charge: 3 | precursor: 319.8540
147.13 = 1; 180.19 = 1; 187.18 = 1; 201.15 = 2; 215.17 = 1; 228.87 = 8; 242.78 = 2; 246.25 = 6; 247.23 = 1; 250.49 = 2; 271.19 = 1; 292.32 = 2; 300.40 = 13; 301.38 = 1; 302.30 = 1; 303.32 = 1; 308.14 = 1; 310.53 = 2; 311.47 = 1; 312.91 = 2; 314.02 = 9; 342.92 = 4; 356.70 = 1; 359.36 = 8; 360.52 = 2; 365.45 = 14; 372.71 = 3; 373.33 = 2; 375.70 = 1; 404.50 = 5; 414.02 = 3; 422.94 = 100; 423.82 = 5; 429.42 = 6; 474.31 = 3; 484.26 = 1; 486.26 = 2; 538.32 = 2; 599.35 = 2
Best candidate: LDRVDLAR
Match confidence: firm
Other candidates: none
Mods: none
Formula: C40H72N14O13
Matched intensity: 74%
Observed mass: 956.540 Da
Annotation:
147.13 = 1 (?); 180.19 = 1 (?); 187.18 = 1 (?); 201.15 = 2 (?); 215.17 = 1 (?); 228.87 = 8 (y4-H2O++ or b2); 242.78 = 2 (?); 246.25 = 6 (y2); 247.23 = 1 (?); 250.49 = 2 (?); 271.19 = 1 (?); 292.32 = 2 (?); 300.40 = 13 (b5++); 301.38 = 1 (?); 302.30 = 1 (?); 303.32 = 1 (?); 308.14 = 1 (?); 310.53 = 2 (?); 311.47 = 1 (?); 312.91 = 2 (?); 314.02 = 9 (p-H2O+++); 342.92 = 4 (?); 356.70 = 1 (?); 359.36 = 8 (y3); 360.52 = 2 (y3 M+1); 365.45 = 14 (y6++); 372.71 = 3 (?); 373.33 = 2 (?); 375.70 = 1 (?); 404.50 = 5 (?); 414.02 = 3 (?); 422.94 = 100 (y7++); 423.82 = 5 (?); 429.42 = 6 (?); 474.31 = 3 (y4); 484.26 = 1 (?); 486.26 = 2 (?); 538.32 = 2 (?); 599.35 = 2 (b5)

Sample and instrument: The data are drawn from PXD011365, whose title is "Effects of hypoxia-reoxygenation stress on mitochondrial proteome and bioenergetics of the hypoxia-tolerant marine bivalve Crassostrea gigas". Sampled organism(s): Magallana gigas. Experimental condition: material: gill mitochondria; extract: phosphoprotein-enriched mitochondrial proteins. Digestion of the proteins employed trypsin. Low-resolution MS/MS; allow 0.5 m/z on fragment masses.